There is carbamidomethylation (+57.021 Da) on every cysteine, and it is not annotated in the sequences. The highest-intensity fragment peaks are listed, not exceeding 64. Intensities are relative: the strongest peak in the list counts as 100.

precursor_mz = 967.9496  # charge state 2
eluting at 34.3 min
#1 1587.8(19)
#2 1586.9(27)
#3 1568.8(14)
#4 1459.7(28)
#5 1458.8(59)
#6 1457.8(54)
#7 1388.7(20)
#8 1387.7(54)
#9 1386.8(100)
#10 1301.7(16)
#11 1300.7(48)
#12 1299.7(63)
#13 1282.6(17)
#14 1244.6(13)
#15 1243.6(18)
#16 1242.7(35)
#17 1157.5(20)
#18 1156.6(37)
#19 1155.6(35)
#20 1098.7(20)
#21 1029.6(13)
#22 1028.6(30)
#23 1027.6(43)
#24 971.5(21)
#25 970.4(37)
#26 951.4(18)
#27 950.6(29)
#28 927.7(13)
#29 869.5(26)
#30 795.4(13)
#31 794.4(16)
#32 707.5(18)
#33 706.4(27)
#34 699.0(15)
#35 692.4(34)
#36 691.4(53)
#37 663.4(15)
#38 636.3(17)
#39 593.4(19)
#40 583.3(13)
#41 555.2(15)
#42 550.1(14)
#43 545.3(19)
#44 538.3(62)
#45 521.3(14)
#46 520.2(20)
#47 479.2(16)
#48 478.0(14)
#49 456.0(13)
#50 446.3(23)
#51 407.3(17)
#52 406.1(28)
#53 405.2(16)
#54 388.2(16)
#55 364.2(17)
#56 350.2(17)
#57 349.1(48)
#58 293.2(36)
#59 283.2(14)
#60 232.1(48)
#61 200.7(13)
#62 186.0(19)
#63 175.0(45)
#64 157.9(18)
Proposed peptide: NAYEASGSGAGTYLFVDGR [confident]
Formula: C84H123N23O30; Monoisotopic mass: 1933.8806 Da; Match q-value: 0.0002; Neutral mass: 1933.885 Da; Residues the ladder does not order: N1-A2, V16-D17
Peaks accounted for: {"175.0": "y1", "186.0": "b2", "232.1": "y2", "349.1": "b3", "446.3": "y4", "478.0": "b4", "550.1": "y10^2", "593.4": "y5", "636.3": "b6", "706.4": "y6", "869.5": "y7", "970.4": "y8", "971.5": "y8 isotope", "1027.6": "y9", "1028.6": "y9 isotope", "1098.7": "y10", "1155.6": "y11", "1242.7": "y12", "1243.6": "y12 isotope", "1282.6": "y13-NH3", "1299.7": "y13", "1300.7": "y13 isotope", "1386.8": "y14", "1387.7": "y14 isotope", "1457.8": "y15", "1458.8": "y15 isotope", "1568.8": "y16-H2O", "1586.9": "y16", "1587.8": "y16 isotope"}

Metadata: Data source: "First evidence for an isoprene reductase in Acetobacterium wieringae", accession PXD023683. Conditions of this sample: organism: enrichment culture (Acetobacterium wieringae and Comamonas sp.); material: cells; medium: H2/bicarbonate minimal medium; treatment: isoprene; time: 10 days. Proteolysis: trypsin. Instrument used: Orbitrap Fusion Lumos. Fragmentation used: HCD. Low-resolution MS/MS; allow 0.5 m/z on fragment masses.